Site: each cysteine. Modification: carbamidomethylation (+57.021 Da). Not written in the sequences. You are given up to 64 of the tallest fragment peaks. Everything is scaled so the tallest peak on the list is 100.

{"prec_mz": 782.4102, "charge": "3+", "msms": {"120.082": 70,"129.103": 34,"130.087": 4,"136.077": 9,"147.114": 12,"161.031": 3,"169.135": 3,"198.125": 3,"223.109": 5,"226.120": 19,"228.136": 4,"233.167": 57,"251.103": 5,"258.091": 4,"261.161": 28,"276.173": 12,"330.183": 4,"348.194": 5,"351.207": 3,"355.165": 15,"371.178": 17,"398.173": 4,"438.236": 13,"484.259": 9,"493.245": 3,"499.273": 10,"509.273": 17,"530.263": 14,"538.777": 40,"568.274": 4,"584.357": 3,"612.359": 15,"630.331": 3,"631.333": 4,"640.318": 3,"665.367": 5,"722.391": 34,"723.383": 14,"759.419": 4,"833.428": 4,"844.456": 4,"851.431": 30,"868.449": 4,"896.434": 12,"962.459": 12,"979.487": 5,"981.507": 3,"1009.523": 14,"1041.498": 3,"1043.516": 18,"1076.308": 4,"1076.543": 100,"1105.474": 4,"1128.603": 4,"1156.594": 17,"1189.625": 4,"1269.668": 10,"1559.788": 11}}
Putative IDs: {"FLSYFKPCIIPQEGGVASGFK": "99%"}
Modifications: only the fixed ones
Calculated mass: 2344.1926 Da
Cleavages seen: 15 of 20
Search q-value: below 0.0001
Observed mass: 2344.209 Da
Interpreted peaks: 147.114 -> y1; 351.207 -> y3; 438.236 -> y4; 509.273 -> y5; 665.367 -> y7; 722.391 -> y8; 851.431 -> y9; 979.487 -> y10; 1076.543 -> y11; 538.777 -> y11^2; 1189.625 -> y12; 1559.788 -> y15; 844.456 -> y16^2; 261.161 -> b2; 348.194 -> b3; 1043.516 -> b8; 1156.594 -> b9; 1269.668 -> b10; 129.103 -> y1-H2O; 130.087 -> y1-NH3; 276.173 -> y2-H2O; 833.428 -> y9-H2O; 962.459 -> y10-NH3; 530.263 -> y11-NH3^2; 330.183 -> b3-H2O; 493.245 -> b4-H2O; 640.318 -> b5-H2O; 233.167 -> a2; 1128.603 -> a9; 198.125 -> int. PQ-CO; 223.109 -> int. SY-CO; 226.120 -> int. PQ; 228.136 -> int. GVA; 251.103 -> int. SY; 258.091 -> int. PC; 355.165 -> int. PQE; 371.178 -> int. PCI; 398.173 -> int. SYF; 484.259 -> int. PCII; 499.273 -> int. KPCI; 568.274 -> int. PQEGGV; 120.082 -> imm(F); 136.077 -> imm(Y)

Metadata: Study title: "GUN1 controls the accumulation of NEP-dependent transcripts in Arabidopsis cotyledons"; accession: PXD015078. In terms of species, the sample is from Arabidopsis thaliana. Sample details: strain: Col-0; genotype: wild type; material: seedlings (cotyledons); treatment: lincomycin; time: 6 days after sowing; extract: soluble protein fraction. For digestion, trypsin was used. MS/MS acquired on Q Exactive.